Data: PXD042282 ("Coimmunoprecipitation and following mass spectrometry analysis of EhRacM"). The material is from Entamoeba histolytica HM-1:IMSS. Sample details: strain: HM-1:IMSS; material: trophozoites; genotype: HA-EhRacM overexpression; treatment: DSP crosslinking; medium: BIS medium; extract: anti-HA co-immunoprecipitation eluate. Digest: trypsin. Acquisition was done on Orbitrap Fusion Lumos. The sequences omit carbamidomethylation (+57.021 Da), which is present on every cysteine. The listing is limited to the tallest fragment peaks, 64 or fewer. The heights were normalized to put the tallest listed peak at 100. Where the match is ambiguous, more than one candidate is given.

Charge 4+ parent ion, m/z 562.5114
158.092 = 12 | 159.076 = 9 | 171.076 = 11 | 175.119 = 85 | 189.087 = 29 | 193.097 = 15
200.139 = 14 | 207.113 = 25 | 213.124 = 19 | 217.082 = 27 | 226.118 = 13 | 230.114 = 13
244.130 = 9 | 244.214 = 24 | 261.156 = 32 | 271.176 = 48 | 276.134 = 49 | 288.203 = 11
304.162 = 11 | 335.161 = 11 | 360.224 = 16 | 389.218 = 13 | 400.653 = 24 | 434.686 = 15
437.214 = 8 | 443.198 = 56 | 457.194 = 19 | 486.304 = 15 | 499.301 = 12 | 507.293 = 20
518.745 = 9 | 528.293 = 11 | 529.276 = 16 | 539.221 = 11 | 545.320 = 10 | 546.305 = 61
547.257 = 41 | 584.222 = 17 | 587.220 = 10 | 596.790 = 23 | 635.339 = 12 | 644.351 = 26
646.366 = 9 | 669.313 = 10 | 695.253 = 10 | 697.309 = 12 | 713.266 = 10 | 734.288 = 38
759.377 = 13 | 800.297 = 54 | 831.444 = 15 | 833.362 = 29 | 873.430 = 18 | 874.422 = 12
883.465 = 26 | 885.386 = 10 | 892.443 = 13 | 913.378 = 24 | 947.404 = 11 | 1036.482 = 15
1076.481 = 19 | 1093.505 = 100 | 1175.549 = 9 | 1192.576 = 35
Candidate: AASEGGHAM(+15.99)NIVGYNDHFVNK
Est. probability: 0.99
PTMs: oxidation on M9
Bond coverage: 10 of 20
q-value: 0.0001
From protein: Peptidase C1A papain C-terminal domain-containing protein (EHI_093970, C4LYI8)
Organism: Entamoeba histolytica
Measured neutral mass: 2246.016 Da
Stretches of unproven order: A1-S3, E4-I11, N20-K21
Fragment ions: y9 (1093.505) | y9++ (547.257) | y10 (1192.576) | y2 (261.156) | y5 (644.351) | y10++ (596.790) | y4 (507.293) | y9-NH3 (1076.481) | y3 (360.224) | y8 (1036.482) | b3 (230.114) | y6 (759.377) | y8++ (518.745) | y2-NH3 (244.130) | y10-NH3 (1175.549) | y7++ (437.214)